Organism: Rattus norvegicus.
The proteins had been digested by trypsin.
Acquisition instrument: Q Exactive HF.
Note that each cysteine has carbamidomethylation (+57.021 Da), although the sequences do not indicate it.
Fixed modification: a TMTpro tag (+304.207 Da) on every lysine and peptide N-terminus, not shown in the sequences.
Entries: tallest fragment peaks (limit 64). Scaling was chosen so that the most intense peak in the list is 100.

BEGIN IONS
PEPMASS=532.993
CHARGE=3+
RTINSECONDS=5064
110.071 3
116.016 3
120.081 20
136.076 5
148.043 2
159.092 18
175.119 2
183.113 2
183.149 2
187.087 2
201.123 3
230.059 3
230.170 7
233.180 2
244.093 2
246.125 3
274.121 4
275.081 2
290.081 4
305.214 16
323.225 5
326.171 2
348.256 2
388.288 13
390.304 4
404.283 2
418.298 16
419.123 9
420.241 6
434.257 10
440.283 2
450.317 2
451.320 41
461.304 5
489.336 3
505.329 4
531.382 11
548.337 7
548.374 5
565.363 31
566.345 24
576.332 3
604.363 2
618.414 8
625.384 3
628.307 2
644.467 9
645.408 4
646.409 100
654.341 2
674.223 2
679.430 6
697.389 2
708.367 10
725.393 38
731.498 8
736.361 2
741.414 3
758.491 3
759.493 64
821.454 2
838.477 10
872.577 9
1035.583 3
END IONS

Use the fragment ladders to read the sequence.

Precursor m/z 532.993 at 3+ works out to 1595.957 Da neutral mass.

y ions in order from the C-terminus, measured from water plus a proton (19.018):
y1 451.320: +432.302 = K(+304.21)
y2 565.363: +114.043 = N
y3 725.393: +160.030 = C(+57.02)
y4 838.477: +113.084 = L/I
Last y ion to MH+: 758.49 = a stretch of undetermined residues

b series, N-terminal residue first, counted from a proton (1.007):
b1 418.298: +417.291 = L/I with the terminal +304.21
b3 646.409: +228.111 = a gap consistent with D + L/I, or E + V, or M + P
b4 759.493: +113.084 = L/I
b5 872.577: +113.084 = L/I
Step from the last b ion to MH+ less water: 706.38 = a stretch of undetermined residues

That gives L[gap 228.111]LLCNK; these steps do not settle the rest. L stands for leucine or isoleucine, which have the same mass.

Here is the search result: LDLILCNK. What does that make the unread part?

Gap 228.111 -> DL (228.111)
Total: 1595.957 Da calculated, 1595.957 Da from the precursor.

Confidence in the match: 0.98
Fragment ions: int LC-CO = 246.13, int LC = 274.12, int CN = 275.08, cleaved tag = 305.21, a1 = 390.30, b1 = 418.30, y1 = 451.32, a2 = 505.33, y2-NH3 = 548.34, y2 = 565.36, a3 = 618.41, b3 = 646.41, y3-NH3 = 708.37, y3 = 725.39, a4 = 731.50, b4 = 759.49, y4-NH3 = 821.45, y4 = 838.48, b5 = 872.58